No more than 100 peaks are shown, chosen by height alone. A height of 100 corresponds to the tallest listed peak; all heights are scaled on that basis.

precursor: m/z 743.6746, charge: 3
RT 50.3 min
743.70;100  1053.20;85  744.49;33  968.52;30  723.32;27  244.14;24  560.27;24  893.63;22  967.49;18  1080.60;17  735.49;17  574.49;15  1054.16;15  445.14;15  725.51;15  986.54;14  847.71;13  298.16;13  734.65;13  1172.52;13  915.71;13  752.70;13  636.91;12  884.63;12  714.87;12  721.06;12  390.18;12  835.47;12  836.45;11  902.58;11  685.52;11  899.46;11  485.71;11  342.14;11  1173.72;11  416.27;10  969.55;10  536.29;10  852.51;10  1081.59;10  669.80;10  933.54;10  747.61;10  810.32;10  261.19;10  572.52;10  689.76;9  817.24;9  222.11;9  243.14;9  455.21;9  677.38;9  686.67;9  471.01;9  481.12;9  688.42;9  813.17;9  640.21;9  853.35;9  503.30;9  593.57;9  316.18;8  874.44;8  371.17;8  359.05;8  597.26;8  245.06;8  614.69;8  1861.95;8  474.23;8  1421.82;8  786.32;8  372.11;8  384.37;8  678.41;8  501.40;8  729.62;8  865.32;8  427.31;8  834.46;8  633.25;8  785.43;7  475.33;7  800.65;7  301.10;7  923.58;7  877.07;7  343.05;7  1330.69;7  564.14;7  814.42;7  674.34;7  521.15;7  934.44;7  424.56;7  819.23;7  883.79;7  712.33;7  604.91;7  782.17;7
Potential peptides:
* DSLEPEDLSYLDEYGIENK [secure]
PTMs: none; Chemical formula: C97H145N21O39; Monoisotopic mass: 2228.0009 Da; Matched intensity: 23%; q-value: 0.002; Protein's organism: Ruminiclostridium cellulolyticum; Precursor neutral mass: 2228.002 Da; Residues whose order the peaks leave open: D1-L3, P5-D7, N18-K19
Assignments:
- 261.19: y2
- 390.18: y3
- 503.30: y4
- 560.27: y5
- 723.32: y6
- 852.51: y7
- 967.49: y8
- 1080.60: y9
- 1330.69: y11
- 316.18: b3
- 445.14: b4
- 786.32: b7
- 899.46: b8
- 986.54: b9
- 244.14: y2-17
- 834.46: y7-18
- 298.16: b3-18
- 968.52: b9-18
- 969.55: b9-18 M+1
- 1081.59: y9 M+1

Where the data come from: The proteins were cleaved with trypsin. MS instrument: LTQ Orbitrap Elite | fragmentation: HCD. The fragment scans are low resolution (about ±0.5 m/z).